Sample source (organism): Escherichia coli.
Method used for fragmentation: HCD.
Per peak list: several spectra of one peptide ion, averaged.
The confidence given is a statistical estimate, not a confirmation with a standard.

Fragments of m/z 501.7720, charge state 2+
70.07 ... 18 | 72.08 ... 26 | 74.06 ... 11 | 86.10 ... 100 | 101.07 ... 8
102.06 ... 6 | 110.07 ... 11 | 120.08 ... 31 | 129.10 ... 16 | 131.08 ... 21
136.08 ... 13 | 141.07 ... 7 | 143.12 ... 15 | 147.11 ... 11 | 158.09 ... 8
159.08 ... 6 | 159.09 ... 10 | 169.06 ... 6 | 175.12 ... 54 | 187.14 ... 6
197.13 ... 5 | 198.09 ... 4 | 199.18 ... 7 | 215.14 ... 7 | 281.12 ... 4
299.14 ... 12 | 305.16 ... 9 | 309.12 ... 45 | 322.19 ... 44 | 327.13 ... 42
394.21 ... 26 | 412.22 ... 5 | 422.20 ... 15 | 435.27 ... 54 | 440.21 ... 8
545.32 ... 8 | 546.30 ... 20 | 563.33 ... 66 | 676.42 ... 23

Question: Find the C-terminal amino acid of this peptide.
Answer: R (arginine).

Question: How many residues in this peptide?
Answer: Residue count: 9.

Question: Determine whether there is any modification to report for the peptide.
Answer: Yes, modified as follows: cyclisation to pyroglutamate on Q1.

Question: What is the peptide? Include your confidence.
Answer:
1) Q(-17.03)GGTLQLFR [99%]

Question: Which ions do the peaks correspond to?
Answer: 74.06: immonium T, 86.10: immonium L/I, 101.07: immonium Q, 120.08: immonium F, 131.08: int. GT-CO, 141.07: a2, 158.09: y1-NH3, 159.08: int. GT, 169.06: b2, 175.12: y1, 187.14: int. TL-CO, 197.13: int. TL-H2O, 198.09: a3, 215.14: int. TL, 299.14: a4, 305.16: y2-NH3, 309.12: b4-H2O, 322.19: y2, 327.13: b4, 412.22: a5, 422.20: b5-H2O, 435.27: y3, 440.21: b5, 545.32: y4-H2O, 546.30: y4-NH3, 563.33: y4, 676.42: y5

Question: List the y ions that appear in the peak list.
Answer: y1, y2, y3, y4 and y5.

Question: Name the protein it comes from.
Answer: D-amino acid dehydrogenase (dadA, P0A6J5), residues 134 to 142.

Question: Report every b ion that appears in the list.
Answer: b2, b4 and b5.

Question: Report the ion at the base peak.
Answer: The annotation at m/z 86.10 is immonium L/I, which stands for the immonium ion of leucine or isoleucine.